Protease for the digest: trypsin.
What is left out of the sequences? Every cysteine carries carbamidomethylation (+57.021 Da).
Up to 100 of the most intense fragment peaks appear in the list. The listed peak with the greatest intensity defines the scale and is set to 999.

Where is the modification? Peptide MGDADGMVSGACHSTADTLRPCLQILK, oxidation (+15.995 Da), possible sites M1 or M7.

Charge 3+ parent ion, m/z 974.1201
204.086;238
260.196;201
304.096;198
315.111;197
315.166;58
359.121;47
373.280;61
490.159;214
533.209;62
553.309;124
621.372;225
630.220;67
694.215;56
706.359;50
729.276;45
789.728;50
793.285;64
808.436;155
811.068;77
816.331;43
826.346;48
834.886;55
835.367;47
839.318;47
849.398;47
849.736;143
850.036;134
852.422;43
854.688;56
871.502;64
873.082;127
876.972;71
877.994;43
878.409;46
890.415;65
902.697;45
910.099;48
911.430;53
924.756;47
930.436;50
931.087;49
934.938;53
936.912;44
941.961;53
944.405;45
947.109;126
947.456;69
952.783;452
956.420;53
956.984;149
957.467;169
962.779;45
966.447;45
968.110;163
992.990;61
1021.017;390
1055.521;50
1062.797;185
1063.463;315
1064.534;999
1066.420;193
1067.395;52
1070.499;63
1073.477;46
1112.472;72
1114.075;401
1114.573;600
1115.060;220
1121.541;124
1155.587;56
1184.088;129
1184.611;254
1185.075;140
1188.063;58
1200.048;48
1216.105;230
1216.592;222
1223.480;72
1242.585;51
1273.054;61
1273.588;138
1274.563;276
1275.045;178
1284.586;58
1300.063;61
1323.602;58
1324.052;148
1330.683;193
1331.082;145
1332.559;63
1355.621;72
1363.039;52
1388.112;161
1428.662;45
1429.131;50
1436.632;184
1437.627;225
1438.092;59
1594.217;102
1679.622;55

The ions b3+ at 304.096, b5+ at 490.159 and y22++ at 1216.105 fit M7 and not M1. site: M7 | peptide: MGDADGM(ox)VSGACHSTADTLRPCLQILK.

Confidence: 99%
Peak annotations: 260.196: y2+; 304.096: b3+; 315.166: int VSGA; 359.121: int GDAD; 373.280: y3+; 490.159: b5+; 621.372: y10++; 630.220: b7-CH4SO+; 694.215: b7+; 793.285: b8+; 808.436: y14++; 871.502: y7+; 873.082: y24+++; 876.972: y15++; 911.430: y25+++; 930.436: y26+++; 952.783: p-CH4SO+++; 956.984: y16++; 968.110: p-H2O+++; 1021.017: y18++; 1055.521: y19-H2O++; 1064.534: y19++; 1114.075: y20++; 1114.573: y20++ isotope; 1216.105: y22++; 1331.082: b25++; 1679.622: b17+